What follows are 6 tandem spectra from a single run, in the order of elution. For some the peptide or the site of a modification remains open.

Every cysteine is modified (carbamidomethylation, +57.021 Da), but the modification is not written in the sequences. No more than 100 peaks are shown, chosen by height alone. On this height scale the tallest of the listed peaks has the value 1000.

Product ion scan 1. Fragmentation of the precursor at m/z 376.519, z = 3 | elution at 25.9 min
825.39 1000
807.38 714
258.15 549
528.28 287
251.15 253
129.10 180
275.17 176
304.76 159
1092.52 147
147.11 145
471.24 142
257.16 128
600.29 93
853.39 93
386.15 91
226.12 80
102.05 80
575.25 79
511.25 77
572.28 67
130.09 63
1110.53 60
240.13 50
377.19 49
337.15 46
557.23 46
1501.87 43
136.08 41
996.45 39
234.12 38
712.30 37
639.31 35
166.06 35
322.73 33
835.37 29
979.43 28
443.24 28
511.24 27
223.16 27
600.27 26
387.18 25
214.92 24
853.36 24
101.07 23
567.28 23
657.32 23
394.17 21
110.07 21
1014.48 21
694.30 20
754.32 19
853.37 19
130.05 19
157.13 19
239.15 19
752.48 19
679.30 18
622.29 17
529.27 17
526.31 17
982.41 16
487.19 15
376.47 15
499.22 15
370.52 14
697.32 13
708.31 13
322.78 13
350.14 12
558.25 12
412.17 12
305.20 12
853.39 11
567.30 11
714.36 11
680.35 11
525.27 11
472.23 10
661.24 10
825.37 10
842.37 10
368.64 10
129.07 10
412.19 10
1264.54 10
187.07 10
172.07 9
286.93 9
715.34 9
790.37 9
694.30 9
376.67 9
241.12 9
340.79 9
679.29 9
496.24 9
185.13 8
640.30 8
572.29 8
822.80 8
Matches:
  LHYGEN[Ammonia-loss]GVQK, likely, 75%
Fragment annotation: {"147.11": "y1", "275.17": "y2", "528.28": "y5", "657.32": "y6", "1014.48": "y9", "251.15": "b2", "471.24": "b4", "600.29": "b5", "754.32": "b7", "853.39": "b8", "129.10": "y1-H2O", "130.09": "y1-NH3", "257.16": "y2-H2O", "258.15": "y2-NH3", "511.25": "y5-NH3", "639.31": "y6-H2O", "640.30": "y6-NH3", "697.32": "y7-NH3", "996.45": "y9-H2O", "499.22": "y9-NH3 2+", "679.29": "b6-H2O", "835.37": "b8-H2O", "223.16": "a2", "443.24": "a4", "825.39": "a8", "370.52": "prec-H2O 3+", "350.14": "internal-YGE", "102.05": "Imm-E", "110.07": "Imm-H", "136.08": "Imm-Y"}

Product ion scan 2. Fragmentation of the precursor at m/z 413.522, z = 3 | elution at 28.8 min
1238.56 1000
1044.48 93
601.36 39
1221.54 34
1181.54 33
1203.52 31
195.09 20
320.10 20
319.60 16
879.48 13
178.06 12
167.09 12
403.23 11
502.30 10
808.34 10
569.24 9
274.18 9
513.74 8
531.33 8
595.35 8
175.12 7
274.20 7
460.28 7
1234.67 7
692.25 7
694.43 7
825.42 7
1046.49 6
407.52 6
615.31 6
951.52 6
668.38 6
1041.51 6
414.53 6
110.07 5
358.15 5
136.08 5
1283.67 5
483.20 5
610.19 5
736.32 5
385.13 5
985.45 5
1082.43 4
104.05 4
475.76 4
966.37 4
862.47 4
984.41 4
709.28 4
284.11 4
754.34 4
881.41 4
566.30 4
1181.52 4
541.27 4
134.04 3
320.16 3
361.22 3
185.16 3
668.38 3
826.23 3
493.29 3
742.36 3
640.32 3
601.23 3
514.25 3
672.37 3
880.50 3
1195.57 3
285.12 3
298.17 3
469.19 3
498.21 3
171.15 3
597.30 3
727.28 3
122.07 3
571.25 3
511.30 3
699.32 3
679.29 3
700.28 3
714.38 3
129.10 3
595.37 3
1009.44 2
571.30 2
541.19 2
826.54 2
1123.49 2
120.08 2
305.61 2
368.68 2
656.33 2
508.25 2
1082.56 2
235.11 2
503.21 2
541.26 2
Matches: unknown

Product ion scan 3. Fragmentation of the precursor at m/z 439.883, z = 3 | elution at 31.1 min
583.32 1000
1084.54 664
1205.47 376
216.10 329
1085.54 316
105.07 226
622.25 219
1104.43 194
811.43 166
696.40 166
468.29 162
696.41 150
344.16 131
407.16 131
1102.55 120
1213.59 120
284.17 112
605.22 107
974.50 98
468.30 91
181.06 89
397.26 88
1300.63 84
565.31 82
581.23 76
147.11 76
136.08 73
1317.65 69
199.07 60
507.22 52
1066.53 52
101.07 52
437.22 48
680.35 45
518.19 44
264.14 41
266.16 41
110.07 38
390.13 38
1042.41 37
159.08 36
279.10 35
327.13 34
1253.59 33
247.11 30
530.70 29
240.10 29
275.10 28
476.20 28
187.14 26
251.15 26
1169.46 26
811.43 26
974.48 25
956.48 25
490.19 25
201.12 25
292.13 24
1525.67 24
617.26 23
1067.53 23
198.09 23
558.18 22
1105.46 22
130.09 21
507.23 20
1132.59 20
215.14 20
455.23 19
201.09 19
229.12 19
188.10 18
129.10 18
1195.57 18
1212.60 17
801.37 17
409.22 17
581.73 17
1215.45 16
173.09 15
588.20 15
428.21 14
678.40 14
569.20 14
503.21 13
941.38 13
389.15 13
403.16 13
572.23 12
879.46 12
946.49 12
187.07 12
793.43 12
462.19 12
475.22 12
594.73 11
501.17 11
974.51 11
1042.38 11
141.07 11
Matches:
  SQQYDLN[Deamidated]ALHK, near certain, 99%
Molecular formula: C57H88N16O20
Explained intensity: 66%
Backbone bonds with an ion: 9 of 10
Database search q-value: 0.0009
Fragment annotation: {"147.11": "y1", "284.17": "y2", "397.26": "y3", "468.29": "y4", "583.32": "y5", "696.40": "y6", "811.43": "y7", "974.50": "y8", "1102.55": "y9", "216.10": "b2", "344.16": "b3", "507.22": "b4", "622.25": "b5", "129.10": "y1-H2O", "130.09": "y1-NH3", "266.16": "y2-H2O", "793.43": "y7-H2O", "956.48": "y8-H2O", "1084.54": "y9-H2O", "1212.60": "y10-H2O", "1213.59": "y10-NH3", "198.09": "b2-H2O", "199.07": "b2-NH3", "327.13": "b3-NH3", "490.19": "b4-NH3", "605.22": "b5-NH3", "188.10": "a2", "1317.65": "prec", "159.08": "internal-N[Deamidated]A-CO", "187.07": "internal-N[Deamidated]A", "201.12": "internal-DL-CO", "229.12": "internal-DL", "251.15": "internal-LH", "264.14": "internal-QY-CO", "279.10": "internal-YD", "292.13": "internal-QY", "407.16": "internal-QYD", "101.07": "Imm-Q", "110.07": "Imm-H", "136.08": "Imm-Y", "1085.54": "y9-H2O iso1"}

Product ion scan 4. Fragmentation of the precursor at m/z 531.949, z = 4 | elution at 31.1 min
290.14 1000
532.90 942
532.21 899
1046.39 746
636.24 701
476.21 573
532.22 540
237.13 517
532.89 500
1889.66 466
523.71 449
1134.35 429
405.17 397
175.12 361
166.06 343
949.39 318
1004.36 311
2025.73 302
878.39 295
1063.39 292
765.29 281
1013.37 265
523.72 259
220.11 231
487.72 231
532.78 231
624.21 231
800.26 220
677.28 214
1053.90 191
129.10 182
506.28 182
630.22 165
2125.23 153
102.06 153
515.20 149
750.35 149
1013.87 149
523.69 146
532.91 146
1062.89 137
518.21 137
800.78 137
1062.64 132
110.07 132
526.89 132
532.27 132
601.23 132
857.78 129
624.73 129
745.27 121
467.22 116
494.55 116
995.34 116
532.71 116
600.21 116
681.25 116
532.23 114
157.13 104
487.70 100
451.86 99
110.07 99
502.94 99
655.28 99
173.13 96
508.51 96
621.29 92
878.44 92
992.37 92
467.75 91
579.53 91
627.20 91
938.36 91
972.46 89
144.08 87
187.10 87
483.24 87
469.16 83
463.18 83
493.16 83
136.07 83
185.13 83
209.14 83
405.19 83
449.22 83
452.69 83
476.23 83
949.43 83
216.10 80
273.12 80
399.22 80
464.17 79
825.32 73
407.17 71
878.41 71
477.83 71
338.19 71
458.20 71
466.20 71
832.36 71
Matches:
  VHTECCHGDLLECADDR + a potassium ion in place of a proton (+37.956 Da) (site open), very likely, 90%
Fragment annotation: {"175.12": "y1", "290.14": "y2", "405.17": "y3", "476.21": "y4", "636.24": "y5", "765.29": "y6", "601.23": "y10 2+", "630.22": "y15 3+", "2025.73": "y16", "1013.37": "y16 2+", "237.13": "b2", "338.19": "b3", "467.22": "b4", "1134.35": "b9", "624.21": "b10 2+", "745.27": "b12 2+", "273.12": "y2-NH3", "458.20": "y4-H2O", "487.72": "y8-NH3 2+", "1004.36": "y16-H2O 2+", "110.07": "b2-H2O 2+", "449.22": "b4-H2O", "209.14": "a2", "1062.89": "prec 2+", "110.07": "Imm-H", "1013.87": "y16 2+ iso1", "1063.39": "prec 2+ iso1"}

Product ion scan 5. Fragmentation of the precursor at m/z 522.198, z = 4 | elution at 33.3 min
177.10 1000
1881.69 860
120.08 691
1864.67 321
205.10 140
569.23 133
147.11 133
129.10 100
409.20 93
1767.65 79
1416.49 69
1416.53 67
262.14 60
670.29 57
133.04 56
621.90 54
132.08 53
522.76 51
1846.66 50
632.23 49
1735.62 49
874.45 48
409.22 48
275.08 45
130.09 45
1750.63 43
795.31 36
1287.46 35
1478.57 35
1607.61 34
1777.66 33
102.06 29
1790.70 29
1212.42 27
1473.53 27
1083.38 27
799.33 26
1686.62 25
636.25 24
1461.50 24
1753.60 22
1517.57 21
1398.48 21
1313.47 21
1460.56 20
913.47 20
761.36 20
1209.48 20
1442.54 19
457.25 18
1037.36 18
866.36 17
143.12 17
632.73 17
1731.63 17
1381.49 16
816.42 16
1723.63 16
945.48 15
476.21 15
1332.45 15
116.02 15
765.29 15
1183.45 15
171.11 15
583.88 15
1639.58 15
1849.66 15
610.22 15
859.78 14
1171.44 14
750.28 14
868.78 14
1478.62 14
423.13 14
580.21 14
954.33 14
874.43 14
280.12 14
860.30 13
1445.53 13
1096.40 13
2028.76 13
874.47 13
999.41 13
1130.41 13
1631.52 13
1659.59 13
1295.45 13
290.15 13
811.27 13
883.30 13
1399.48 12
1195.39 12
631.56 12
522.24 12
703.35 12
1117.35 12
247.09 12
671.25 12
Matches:
  GFNCESKPEAEETCFDK and a calcium ion in place of two protons (+37.947 Da), position not fixed by the fragments, very likely, 90%
Fragment annotation: {"147.11": "y1", "262.14": "y2", "409.20": "y3", "569.23": "y4", "670.29": "y5", "799.33": "y6", "999.41": "y8", "632.23": "y10 2+", "1478.57": "y12", "1607.61": "y13", "1767.65": "y14", "1881.69": "y15", "2028.76": "y16", "205.10": "b2", "1287.46": "b11", "1416.49": "b12", "1517.57": "b13", "129.10": "y1-H2O", "130.09": "y1-NH3", "1460.56": "y12-H2O", "795.31": "y13-H2O 2+", "1750.63": "y14-NH3", "1864.67": "y15-NH3", "1398.48": "b12-H2O", "750.28": "b13-H2O 2+", "1659.59": "b14-H2O", "177.10": "a2", "247.09": "internal-NC-CO", "275.08": "internal-NC", "423.13": "internal-CFD", "102.06": "Imm-E", "120.08": "Imm-F", "133.04": "Imm-C(cam)", "632.73": "y10 2+ iso1", "1399.48": "b12-H2O iso1"}

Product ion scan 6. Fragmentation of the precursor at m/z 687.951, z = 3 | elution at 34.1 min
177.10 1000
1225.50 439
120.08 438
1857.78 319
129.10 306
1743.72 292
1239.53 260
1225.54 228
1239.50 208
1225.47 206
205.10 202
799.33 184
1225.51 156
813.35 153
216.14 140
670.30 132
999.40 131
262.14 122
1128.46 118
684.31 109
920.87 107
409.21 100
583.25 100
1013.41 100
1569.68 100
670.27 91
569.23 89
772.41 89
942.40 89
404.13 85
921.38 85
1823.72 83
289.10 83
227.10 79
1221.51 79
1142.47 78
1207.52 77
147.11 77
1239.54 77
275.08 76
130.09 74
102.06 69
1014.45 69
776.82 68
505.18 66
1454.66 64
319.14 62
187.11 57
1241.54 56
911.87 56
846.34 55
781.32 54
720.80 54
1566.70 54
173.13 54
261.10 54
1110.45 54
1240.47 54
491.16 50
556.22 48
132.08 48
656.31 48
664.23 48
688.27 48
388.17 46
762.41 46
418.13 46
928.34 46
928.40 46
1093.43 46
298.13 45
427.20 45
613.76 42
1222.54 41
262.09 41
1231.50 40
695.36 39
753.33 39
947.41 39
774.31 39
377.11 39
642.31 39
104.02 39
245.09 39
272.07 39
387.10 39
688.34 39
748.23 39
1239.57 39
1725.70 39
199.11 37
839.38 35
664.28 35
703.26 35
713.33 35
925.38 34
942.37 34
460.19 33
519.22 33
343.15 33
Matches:
  GFNCESKPEAE[Methyl]ETCFDK, likely, 70%
  GFNCESKPE[Methyl]AEETCFDK, long shot, 10%
The doubt is over which residue is modified.
Fragment annotation for the first candidate: {"147.11": "y1", "262.14": "y2", "409.21": "y3", "569.23": "y4", "670.30": "y5", "799.33": "y6", "942.40": "y7", "1013.41": "y8", "1142.47": "y9", "1239.53": "y10", "684.31": "y11 2+", "1454.66": "y12", "1743.72": "y14", "1857.78": "y15", "205.10": "b2", "319.14": "b3", "781.32": "y6-H2O", "1221.51": "y10-H2O", "1725.70": "y14-H2O", "920.87": "y15-NH3 2+", "177.10": "a2", "199.11": "internal-PE-CO", "227.10": "internal-PE", "275.08": "internal-NC", "377.11": "internal-CES", "102.06": "Imm-E", "120.08": "Imm-F"}

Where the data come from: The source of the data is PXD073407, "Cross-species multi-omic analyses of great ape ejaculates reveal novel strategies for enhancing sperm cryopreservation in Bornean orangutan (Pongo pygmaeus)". Species in the dataset: Pan troglodytes and Pongo pygmaeus. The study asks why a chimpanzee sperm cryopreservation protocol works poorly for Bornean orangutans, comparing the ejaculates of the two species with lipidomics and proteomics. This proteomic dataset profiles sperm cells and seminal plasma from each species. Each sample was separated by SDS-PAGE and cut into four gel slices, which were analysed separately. Protease used: trypsin. Instrument = Orbitrap Fusion.